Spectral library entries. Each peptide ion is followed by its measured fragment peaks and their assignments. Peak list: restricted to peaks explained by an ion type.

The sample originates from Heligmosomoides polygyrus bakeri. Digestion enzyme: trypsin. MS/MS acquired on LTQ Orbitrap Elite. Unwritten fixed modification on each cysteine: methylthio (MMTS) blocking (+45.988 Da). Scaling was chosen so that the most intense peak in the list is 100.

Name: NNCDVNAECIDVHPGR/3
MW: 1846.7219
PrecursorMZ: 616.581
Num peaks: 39
102.054 4 immonium E
110.071 7 immonium H
158.092 7 y1-NH3
175.119 6 y1
187.106 6 internal DV-CO
201.097 10 a2
212.066 26 b2-NH3
215.100 4 internal DV
229.093 42 b2
232.140 4 y2
233.629 7 y4++
265.033 6 internal CD
283.162 9 y5++
285.156 3 internal VNA
329.191 100 y3
340.677 7 y6++
350.092 3 a3
361.062 8 b3-NH3
364.100 4 internal CDV
400.183 4 internal DVNA
466.252 44 y4
471.718 15 y8++
476.093 17 b4-NH3
493.118 10 b4
527.234 7 y9-H2O++
536.239 14 y9++
565.321 26 y5
571.759 22 y10++
620.265 9 y11-NH3++
628.779 33 y11++
680.348 41 y6
735.828 10 y13++
793.430 18 y7
810.322 11 y14++
942.428 39 y8
1053.460 3 y9-H2O
1071.469 24 y9
1142.504 15 y10
1256.550 10 y11
Estimated probability: 99%